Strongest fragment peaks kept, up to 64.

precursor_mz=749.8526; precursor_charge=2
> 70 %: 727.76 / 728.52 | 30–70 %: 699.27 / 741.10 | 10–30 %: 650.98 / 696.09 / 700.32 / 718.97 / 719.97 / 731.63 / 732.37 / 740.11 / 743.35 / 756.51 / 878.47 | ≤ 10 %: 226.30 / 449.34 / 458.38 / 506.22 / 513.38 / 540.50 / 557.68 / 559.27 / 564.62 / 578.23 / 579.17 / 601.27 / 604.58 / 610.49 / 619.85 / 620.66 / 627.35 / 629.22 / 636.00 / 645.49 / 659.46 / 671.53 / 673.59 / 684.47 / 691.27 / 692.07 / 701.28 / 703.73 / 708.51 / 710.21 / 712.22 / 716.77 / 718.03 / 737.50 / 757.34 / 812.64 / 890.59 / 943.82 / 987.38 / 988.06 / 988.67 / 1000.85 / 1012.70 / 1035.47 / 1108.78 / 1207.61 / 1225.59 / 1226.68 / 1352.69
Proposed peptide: TPLMYDPTAPAGSR with a sodium ion in place of a proton (+21.982 Da) (unlocalised)
Probability: 35%
Runners-up: -
Explained peaks: a5 578.23; y12^2 650.98; y7 659.46; y13^2 699.27; precursor-H2O^2 741.10; b6 743.35; y8 756.51; y8 isotope 757.34

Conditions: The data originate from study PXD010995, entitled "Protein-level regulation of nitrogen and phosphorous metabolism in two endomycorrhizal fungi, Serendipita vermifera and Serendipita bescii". Sampled organism(s): Serendipita vermifera MAFF 305830. Recorded for this sample: method: 2D LC-MS/MS, LTQ Orbitrap. The proteins underwent trypsin digestion. Fragments were measured at unit resolution, so match them within 0.5 m/z.